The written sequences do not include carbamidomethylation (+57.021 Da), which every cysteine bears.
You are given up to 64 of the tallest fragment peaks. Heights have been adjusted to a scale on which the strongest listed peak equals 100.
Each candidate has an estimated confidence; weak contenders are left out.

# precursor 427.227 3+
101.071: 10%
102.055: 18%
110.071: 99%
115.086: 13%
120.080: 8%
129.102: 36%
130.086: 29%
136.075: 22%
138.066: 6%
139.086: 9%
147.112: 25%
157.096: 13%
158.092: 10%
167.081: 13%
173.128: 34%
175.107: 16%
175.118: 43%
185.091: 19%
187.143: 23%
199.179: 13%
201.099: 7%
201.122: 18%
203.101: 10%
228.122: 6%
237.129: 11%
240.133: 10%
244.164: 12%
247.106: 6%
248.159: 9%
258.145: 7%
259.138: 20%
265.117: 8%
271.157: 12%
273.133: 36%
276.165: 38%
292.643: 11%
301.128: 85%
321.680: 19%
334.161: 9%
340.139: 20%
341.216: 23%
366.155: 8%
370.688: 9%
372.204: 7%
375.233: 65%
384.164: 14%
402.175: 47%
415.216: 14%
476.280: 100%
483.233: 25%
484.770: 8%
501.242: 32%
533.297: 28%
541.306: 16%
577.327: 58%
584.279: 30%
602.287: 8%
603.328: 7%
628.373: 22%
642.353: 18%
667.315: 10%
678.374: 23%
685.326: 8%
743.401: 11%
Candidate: HYTVTTTTVTR
Probability correct: 99%
Molecular formula: C55H90N16O19
Calculated monoisotopic mass: 1278.6568 Da
Share of listed intensity explained: 63%
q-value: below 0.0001
Source protein: Junction plakoglobin a (JUP, A0A671TTF4)
Protein positions: 48-58
Protein's organism: Sparus aurata
Peak labels: 110.071 Imm-H; 136.075 Imm-Y; 158.092 y(1)-NH3; 173.128 internal-TV-CO; 175.107 internal-TT-CO; 175.118 y(1); 185.091 internal-TT-H2O; 201.122 internal-TV; 203.101 internal-TT; 247.106 internal-YT-H2O; 259.138 y(2)-NH3; 265.117 internal-YT; 273.133 a(2); 276.165 y(2); 292.643 b(5)-H2O^2; 301.128 b(2); 375.233 y(3); 384.164 b(3)-H2O; 402.175 b(3); 476.280 y(4); 483.233 b(4)-H2O; 501.242 b(4); 577.327 y(5); 584.279 b(5)-H2O; 602.287 b(5); 678.374 y(6); 685.326 b(6)-H2O

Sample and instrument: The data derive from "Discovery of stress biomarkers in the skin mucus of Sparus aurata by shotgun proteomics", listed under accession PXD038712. Species sampled: Sparus aurata. Peptides were produced with trypsin as the protease. Mass spectrometer: Q Exactive.